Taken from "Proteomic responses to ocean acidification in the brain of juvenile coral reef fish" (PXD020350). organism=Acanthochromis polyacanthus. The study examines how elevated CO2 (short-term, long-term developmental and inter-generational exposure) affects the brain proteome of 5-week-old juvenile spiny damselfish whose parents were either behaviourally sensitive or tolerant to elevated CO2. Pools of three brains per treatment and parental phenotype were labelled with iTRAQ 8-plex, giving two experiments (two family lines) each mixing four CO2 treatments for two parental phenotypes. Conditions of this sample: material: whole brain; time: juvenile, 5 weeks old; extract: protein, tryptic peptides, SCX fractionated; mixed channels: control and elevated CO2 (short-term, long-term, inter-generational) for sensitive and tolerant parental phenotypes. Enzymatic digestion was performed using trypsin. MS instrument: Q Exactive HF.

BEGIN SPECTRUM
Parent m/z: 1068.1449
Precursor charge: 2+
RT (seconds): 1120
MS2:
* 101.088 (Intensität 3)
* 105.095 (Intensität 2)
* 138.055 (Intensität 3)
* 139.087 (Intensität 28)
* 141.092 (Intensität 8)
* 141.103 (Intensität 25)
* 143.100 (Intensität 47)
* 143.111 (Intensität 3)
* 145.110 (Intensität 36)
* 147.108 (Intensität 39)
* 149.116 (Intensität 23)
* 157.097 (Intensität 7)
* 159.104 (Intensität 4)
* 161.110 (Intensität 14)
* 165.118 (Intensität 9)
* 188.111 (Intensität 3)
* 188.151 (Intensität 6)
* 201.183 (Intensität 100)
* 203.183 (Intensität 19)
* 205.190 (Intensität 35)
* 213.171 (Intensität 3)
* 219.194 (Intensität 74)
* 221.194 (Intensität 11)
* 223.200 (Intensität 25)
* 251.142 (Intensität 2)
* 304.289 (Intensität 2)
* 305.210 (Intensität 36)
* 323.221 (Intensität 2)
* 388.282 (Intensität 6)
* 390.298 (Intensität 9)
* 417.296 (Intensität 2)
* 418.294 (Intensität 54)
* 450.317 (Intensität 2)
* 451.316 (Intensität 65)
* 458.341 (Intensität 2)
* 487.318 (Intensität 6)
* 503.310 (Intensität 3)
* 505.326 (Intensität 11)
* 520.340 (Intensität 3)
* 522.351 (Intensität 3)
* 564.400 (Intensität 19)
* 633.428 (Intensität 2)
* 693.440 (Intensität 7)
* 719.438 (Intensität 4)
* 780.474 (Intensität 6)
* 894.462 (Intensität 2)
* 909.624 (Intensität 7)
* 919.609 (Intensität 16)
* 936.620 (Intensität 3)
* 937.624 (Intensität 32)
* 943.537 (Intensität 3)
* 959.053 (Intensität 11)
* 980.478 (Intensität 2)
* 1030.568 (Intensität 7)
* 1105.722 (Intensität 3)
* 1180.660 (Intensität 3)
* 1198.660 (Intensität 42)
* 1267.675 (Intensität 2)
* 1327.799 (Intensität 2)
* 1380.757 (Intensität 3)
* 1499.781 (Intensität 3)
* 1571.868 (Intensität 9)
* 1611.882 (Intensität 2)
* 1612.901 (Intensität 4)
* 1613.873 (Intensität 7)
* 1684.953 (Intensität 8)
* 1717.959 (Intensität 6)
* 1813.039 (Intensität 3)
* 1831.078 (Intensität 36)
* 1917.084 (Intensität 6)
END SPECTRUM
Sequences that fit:
1. (itraq8)-LSK(itraq8)PASYSEIK(itraq8) (0.99)
Theoretical neutral mass: 2134.2766 Da
Precursor error: -0.6 ppm
Explained intensity: 33%
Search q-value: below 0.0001
Residues the ladder does not order: P4-A5
Interpreted peaks:
305.21	intact tag
390.30	a1
418.29	b1
451.32	y1
487.32	b2-H2O
505.33	b2
564.40	y2
693.44	y3
780.47	y4
909.62	a3
919.61	b3-H2O
937.62	b3
943.54	y5
1030.57	y6
1105.72	b5
1198.66	y8
1684.95	b10